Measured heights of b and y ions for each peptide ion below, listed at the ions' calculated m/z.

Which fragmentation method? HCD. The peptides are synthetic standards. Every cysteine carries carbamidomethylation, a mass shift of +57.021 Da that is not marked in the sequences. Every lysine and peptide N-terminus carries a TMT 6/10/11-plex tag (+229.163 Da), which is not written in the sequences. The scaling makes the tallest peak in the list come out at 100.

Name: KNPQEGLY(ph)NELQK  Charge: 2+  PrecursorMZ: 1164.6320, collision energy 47
m/z=376.276 | int=89 | ann=y1
m/z=504.334 | int=46 | ann=y2
m/z=556.827 | int=24 | ann=b6²⁺
m/z=587.428 | int=100 | ann=b1
m/z=613.369 | int=11 | ann=b7²⁺
m/z=617.418 | int=27 | ann=y3
m/z=701.471 | int=97 | ann=b2
m/z=746.461 | int=8 | ann=y4
m/z=791.905 | int=2 | ann=b9²⁺
m/z=798.524 | int=10 | ann=b3
m/z=860.504 | int=7 | ann=y5
m/z=926.582 | int=13 | ann=b4
m/z=1055.625 | int=8 | ann=b5
m/z=1112.646 | int=8 | ann=b6

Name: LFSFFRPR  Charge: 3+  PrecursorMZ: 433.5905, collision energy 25
m/z=136.589 | int=2 | ann=y2²⁺
m/z=175.119 | int=29 | ann=y1
m/z=272.172 | int=44 | ann=y2
m/z=288.174 | int=9 | ann=y4²⁺
m/z=343.254 | int=30 | ann=b1
m/z=361.708 | int=5 | ann=y5²⁺
m/z=405.224 | int=8 | ann=y6²⁺
m/z=478.759 | int=26 | ann=y7²⁺
m/z=490.323 | int=47 | ann=b2
m/z=514.300 | int=27 | ann=b6²⁺
m/z=562.826 | int=25 | ann=b7²⁺
m/z=575.341 | int=7 | ann=y4
m/z=577.355 | int=100 | ann=b3
m/z=722.410 | int=4 | ann=y5
m/z=724.423 | int=42 | ann=b4
m/z=809.442 | int=5 | ann=y6
m/z=871.492 | int=4 | ann=b5
m/z=956.510 | int=4 | ann=y7

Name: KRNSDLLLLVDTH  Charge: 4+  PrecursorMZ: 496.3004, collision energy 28
m/z=156.077 | int=52 | ann=y1
m/z=236.114 | int=2 | ann=y4²⁺
m/z=257.124 | int=60 | ann=y2
m/z=292.656 | int=4 | ann=y5²⁺
m/z=315.540 | int=1 | ann=b4³⁺
m/z=349.198 | int=2 | ann=y6²⁺
m/z=353.882 | int=75 | ann=b5³⁺
m/z=372.151 | int=18 | ann=y3
m/z=391.577 | int=22 | ann=b6³⁺
m/z=429.271 | int=70 | ann=b7³⁺
m/z=466.966 | int=79 | ann=b8³⁺
m/z=471.220 | int=37 | ann=y4
m/z=504.661 | int=35 | ann=b9³⁺
m/z=530.319 | int=25 | ann=b5²⁺
m/z=537.683 | int=5 | ann=b10³⁺
m/z=576.026 | int=80 | ann=b11³⁺
m/z=584.304 | int=38 | ann=y5
m/z=586.861 | int=38 | ann=b6²⁺
m/z=609.708 | int=8 | ann=b12³⁺
m/z=643.403 | int=100 | ann=b7²⁺
m/z=697.388 | int=15 | ann=y6
m/z=698.383 | int=6 | ann=y12²⁺
m/z=699.945 | int=80 | ann=b8²⁺
m/z=756.487 | int=36 | ann=b9²⁺
m/z=806.022 | int=3 | ann=b10²⁺
m/z=810.472 | int=2 | ann=y7
m/z=863.535 | int=10 | ann=b11²⁺
m/z=923.556 | int=4 | ann=y8

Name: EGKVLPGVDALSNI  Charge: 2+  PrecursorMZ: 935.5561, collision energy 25
m/z=246.145 | int=6 | ann=y2
m/z=333.177 | int=6 | ann=y3
m/z=359.213 | int=7 | ann=b1
m/z=446.261 | int=4 | ann=y4
m/z=517.298 | int=3 | ann=y5
m/z=570.363 | int=3 | ann=b7²⁺
m/z=619.897 | int=14 | ann=b8²⁺
m/z=632.325 | int=2 | ann=y6
m/z=677.411 | int=79 | ann=b9²⁺
m/z=712.929 | int=41 | ann=b10²⁺
m/z=769.471 | int=100 | ann=b11²⁺
m/z=773.492 | int=3 | ann=b3
m/z=812.987 | int=60 | ann=b12²⁺
m/z=870.009 | int=57 | ann=b13²⁺
m/z=872.561 | int=13 | ann=b4
m/z=885.468 | int=42 | ann=y9
m/z=985.645 | int=49 | ann=b5
m/z=998.552 | int=7 | ann=y10
m/z=1082.697 | int=2 | ann=b6
m/z=1238.787 | int=5 | ann=b8
m/z=1353.814 | int=2 | ann=b9
m/z=1424.851 | int=2 | ann=b10

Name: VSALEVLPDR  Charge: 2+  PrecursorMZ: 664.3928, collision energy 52
m/z=175.119 | int=100 | ann=y1
m/z=290.146 | int=4 | ann=y2
m/z=329.239 | int=34 | ann=b1
m/z=387.199 | int=20 | ann=y3
m/z=416.271 | int=48 | ann=b2
m/z=487.308 | int=76 | ann=b3
m/z=500.283 | int=8 | ann=y4
m/z=599.351 | int=8 | ann=y5
m/z=600.392 | int=50 | ann=b4
m/z=729.434 | int=45 | ann=b5
m/z=828.503 | int=3 | ann=b6
m/z=841.478 | int=1 | ann=y7
m/z=999.547 | int=1 | ann=y9

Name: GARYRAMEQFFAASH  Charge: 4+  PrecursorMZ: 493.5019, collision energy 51
m/z=120.081 | int=100 | ann=immonium F
m/z=156.077 | int=78 | ann=y1
m/z=243.109 | int=13 | ann=y2
m/z=257.669 | int=3 | ann=b3²⁺
m/z=278.503 | int=4 | ann=b5³⁺
m/z=287.192 | int=2 | ann=b1
m/z=302.182 | int=1 | ann=b6³⁺
m/z=314.146 | int=2 | ann=y3
m/z=358.229 | int=2 | ann=b2
m/z=385.183 | int=2 | ann=y4
m/z=388.876 | int=8 | ann=b8³⁺
m/z=417.251 | int=3 | ann=b5²⁺
m/z=431.563 | int=4 | ann=b9³⁺
m/z=452.769 | int=2 | ann=b6²⁺
m/z=514.330 | int=2 | ann=b3
m/z=518.290 | int=3 | ann=b7²⁺
m/z=582.811 | int=19 | ann=b8²⁺
m/z=646.840 | int=7 | ann=b9²⁺
m/z=677.393 | int=2 | ann=b4

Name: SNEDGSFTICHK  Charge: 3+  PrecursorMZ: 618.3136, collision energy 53
m/z=257.171 | int=29 | ann=y2²⁺
m/z=317.202 | int=47 | ann=b1
m/z=337.186 | int=3 | ann=y3²⁺
m/z=376.276 | int=100 | ann=y1
m/z=431.245 | int=43 | ann=b2
m/z=513.335 | int=22 | ann=y2
m/z=560.288 | int=31 | ann=b3
m/z=561.302 | int=6 | ann=y7²⁺
m/z=673.365 | int=8 | ann=y3
m/z=675.315 | int=53 | ann=b4
m/z=732.336 | int=32 | ann=b5
m/z=819.368 | int=20 | ann=b6
m/z=966.437 | int=2 | ann=b7

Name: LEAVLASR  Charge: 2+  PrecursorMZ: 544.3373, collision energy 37
m/z=175.119 | int=51 | ann=y1
m/z=262.151 | int=7 | ann=y2
m/z=333.188 | int=4 | ann=y3
m/z=343.254 | int=34 | ann=b1
m/z=446.272 | int=7 | ann=y4
m/z=472.297 | int=26 | ann=b2
m/z=543.334 | int=35 | ann=b3
m/z=545.341 | int=100 | ann=y5
m/z=616.378 | int=20 | ann=y6
m/z=642.402 | int=67 | ann=b4
m/z=745.420 | int=33 | ann=y7
m/z=755.486 | int=40 | ann=b5
m/z=826.524 | int=19 | ann=b6

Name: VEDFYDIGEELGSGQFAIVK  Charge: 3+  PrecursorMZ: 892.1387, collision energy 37
m/z=329.239 | int=4 | ann=b1
m/z=376.276 | int=71 | ann=y1
m/z=458.281 | int=5 | ann=b2
m/z=475.344 | int=57 | ann=y2
m/z=573.308 | int=22 | ann=b3
m/z=588.428 | int=37 | ann=y3
m/z=659.465 | int=42 | ann=y4
m/z=720.377 | int=24 | ann=b4
m/z=806.534 | int=27 | ann=y5
m/z=883.440 | int=14 | ann=b5
m/z=934.592 | int=4 | ann=y6
m/z=991.614 | int=10 | ann=y7
m/z=998.467 | int=100 | ann=b6
m/z=1078.646 | int=6 | ann=y8
m/z=1111.551 | int=37 | ann=b7
m/z=1135.667 | int=15 | ann=y9
m/z=1168.572 | int=15 | ann=b8
m/z=1297.615 | int=17 | ann=b9
m/z=1426.658 | int=18 | ann=b10
m/z=1539.742 | int=4 | ann=b11

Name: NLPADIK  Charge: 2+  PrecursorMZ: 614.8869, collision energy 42
m/z=344.213 | int=100 | ann=b1
m/z=376.276 | int=28 | ann=y1
m/z=386.742 | int=1 | ann=y5²⁺
m/z=457.297 | int=32 | ann=b2
m/z=489.360 | int=45 | ann=y2
m/z=554.350 | int=2 | ann=b3
m/z=604.387 | int=9 | ann=y3
m/z=625.387 | int=3 | ann=b4
m/z=675.424 | int=5 | ann=y4
m/z=740.414 | int=19 | ann=b5
m/z=772.477 | int=28 | ann=y5
m/z=853.498 | int=2 | ann=b6
m/z=885.561 | int=3 | ann=y6

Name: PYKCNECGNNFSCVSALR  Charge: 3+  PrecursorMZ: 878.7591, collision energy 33
m/z=175.119 | int=78 | ann=y1
m/z=424.276 | int=22 | ann=b3²⁺
m/z=446.272 | int=22 | ann=y4
m/z=490.286 | int=22 | ann=b2
m/z=504.291 | int=11 | ann=b4²⁺
m/z=561.312 | int=33 | ann=b5²⁺
m/z=625.834 | int=67 | ann=b6²⁺
m/z=705.371 | int=22 | ann=y6
m/z=705.849 | int=44 | ann=b7²⁺
m/z=734.360 | int=22 | ann=b8²⁺
m/z=791.381 | int=67 | ann=b9²⁺
m/z=792.403 | int=56 | ann=y7
m/z=848.403 | int=100 | ann=b10²⁺
m/z=921.937 | int=33 | ann=b11²⁺
m/z=939.472 | int=22 | ann=y8
m/z=965.453 | int=22 | ann=b12²⁺
m/z=1045.468 | int=22 | ann=b13²⁺
m/z=1053.515 | int=22 | ann=y9
m/z=1072.995 | int=11 | ann=y16²⁺
m/z=1174.037 | int=11 | ann=b16²⁺
m/z=1224.579 | int=33 | ann=y11
m/z=1230.579 | int=33 | ann=b17²⁺
m/z=1384.610 | int=22 | ann=y12